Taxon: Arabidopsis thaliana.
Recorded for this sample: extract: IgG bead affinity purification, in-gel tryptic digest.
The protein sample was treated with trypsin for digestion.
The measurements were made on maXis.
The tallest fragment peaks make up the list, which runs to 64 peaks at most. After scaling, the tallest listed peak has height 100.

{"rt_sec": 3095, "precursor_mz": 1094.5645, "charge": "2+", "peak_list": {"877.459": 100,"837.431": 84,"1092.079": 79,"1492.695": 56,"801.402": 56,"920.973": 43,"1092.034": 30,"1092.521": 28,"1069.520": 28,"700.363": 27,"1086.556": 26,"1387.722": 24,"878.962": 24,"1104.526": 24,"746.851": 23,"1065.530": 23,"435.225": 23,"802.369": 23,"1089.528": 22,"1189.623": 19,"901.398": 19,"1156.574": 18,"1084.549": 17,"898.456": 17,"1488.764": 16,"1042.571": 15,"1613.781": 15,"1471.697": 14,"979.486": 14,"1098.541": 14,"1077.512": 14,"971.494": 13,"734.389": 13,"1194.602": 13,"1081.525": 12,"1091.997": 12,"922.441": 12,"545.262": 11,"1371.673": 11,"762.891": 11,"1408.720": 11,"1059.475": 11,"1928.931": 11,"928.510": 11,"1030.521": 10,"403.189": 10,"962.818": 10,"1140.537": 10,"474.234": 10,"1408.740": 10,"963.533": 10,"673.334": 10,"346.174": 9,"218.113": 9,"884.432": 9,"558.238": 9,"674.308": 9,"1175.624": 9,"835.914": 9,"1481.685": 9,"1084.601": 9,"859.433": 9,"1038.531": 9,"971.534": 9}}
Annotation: 877.459 is y18++ | 801.402 is b8 | 920.973 is y19++ | 700.363 is b7 | 1387.722 is y14 | 1104.526 is y11 | 435.225 is b4 | 1488.764 is y15 | 1928.931 is b20 | 1084.601 is b11 | 971.534 is b10
Peptide call: ISFSPPATGLLNQNSGASADIK
Conf.: 0.70
Alternative assignments: none found